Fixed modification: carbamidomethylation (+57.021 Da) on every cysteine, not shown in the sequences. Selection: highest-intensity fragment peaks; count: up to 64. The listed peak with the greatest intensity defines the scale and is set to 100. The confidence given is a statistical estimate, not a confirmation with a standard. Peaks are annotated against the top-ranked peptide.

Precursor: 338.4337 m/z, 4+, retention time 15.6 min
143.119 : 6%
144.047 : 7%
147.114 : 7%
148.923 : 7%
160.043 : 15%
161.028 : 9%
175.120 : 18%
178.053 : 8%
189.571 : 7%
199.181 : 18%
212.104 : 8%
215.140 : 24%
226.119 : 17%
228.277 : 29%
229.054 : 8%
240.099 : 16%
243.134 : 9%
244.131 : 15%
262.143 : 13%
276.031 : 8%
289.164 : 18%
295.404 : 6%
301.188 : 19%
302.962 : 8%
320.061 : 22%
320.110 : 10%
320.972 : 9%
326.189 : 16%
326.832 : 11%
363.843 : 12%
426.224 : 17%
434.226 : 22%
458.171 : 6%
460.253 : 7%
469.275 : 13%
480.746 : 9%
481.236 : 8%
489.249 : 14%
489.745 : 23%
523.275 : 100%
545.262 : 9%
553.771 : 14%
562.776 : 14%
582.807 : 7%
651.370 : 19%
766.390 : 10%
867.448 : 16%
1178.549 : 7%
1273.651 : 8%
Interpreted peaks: y1 +R = 175.120; y2 +N = 289.164; y3 +H = 426.224; y4 +P = 523.275; y4^2 = 262.143; y5 +K = 651.370; y5^2 = 326.189; y6 +D = 766.390; y7 +T = 867.448; y7^2 = 434.226; y9^2 +EQ = 562.776; y8-H2O^2 = 489.249; y8-NH3^2 = 489.745; y9-H2O^2 = 553.771; a2 = 199.181; int(IE-CO) = 215.140; int(IE) = 243.134; int(DK) = 244.131
Top hit: IIEQTDKPHNR
Estimated confidence: high
Modified residues: none | Formula: C57H95N19O19 | Share of listed intensity explained: 54% | Bonds covered: 8 of 10 | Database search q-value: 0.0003 | Protein: Replicase polyprotein 1a (DBV15_04073, A0A4S2KG74) | Position in protein: 417-427 | Residues the ladder does not order: E3-Q4

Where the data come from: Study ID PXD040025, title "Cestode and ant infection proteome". This sample is of Temnothorax nylanderi origin. Proteins were proteolysed with trypsin. Note that the data were acquired on Q Exactive HF with HCD fragmentation.